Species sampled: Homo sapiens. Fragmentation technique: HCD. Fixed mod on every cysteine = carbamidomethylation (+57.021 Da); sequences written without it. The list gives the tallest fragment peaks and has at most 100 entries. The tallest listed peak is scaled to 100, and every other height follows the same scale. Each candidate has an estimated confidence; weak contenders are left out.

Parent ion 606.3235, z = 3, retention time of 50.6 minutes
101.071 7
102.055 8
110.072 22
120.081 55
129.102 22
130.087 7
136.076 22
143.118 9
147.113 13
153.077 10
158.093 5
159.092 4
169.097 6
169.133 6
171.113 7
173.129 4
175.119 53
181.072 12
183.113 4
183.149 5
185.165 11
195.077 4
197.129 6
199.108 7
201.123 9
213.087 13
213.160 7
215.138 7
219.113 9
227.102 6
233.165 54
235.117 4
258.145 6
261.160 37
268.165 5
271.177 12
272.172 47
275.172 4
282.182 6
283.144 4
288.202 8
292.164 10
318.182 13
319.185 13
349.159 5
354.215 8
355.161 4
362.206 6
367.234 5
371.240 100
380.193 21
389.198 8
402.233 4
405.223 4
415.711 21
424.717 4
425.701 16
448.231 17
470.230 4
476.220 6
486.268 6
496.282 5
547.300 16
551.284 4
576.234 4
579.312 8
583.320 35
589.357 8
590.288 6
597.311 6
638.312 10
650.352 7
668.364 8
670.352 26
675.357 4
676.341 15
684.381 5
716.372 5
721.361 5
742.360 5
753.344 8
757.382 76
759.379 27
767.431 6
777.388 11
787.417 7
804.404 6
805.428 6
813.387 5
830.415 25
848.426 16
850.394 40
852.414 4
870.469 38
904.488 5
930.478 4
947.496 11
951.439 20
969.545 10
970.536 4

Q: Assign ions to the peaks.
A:
175.12,y1
371.24,y3
486.27,y4
583.32,y5
292.16,y5^2
670.35,y6
757.38,y7
870.47,y8
969.55,y9
181.07,b1
349.16,b3
448.23,b4
547.30,b5
676.34,b6
777.39,b7
389.20,b7^2
848.43,b8
424.72,b8^2
947.50,b9
158.09,y1-NH3
354.22,y3-NH3
759.38,b7-H2O
380.19,b7-H2O^2
830.42,b8-H2O
415.71,b8-H2O^2
153.08,a1
143.12,int(AV-CO)
169.10,int(PA)
169.13,int(PV-CO)
171.11,int(AV)
173.13,int(IS-CO)
183.11,int(IS-H2O)
185.17,int(VI-CO)
197.13,int(PV)
201.12,int(IS)
213.09,int(PD)
213.16,int(VI)
268.17,int(PAV)
367.23,int(PAVV)
102.06,immonium E
110.07,immonium H

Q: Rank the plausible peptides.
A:
1. [+43.0058]-HPAVVETAVISSPDPVR: very strong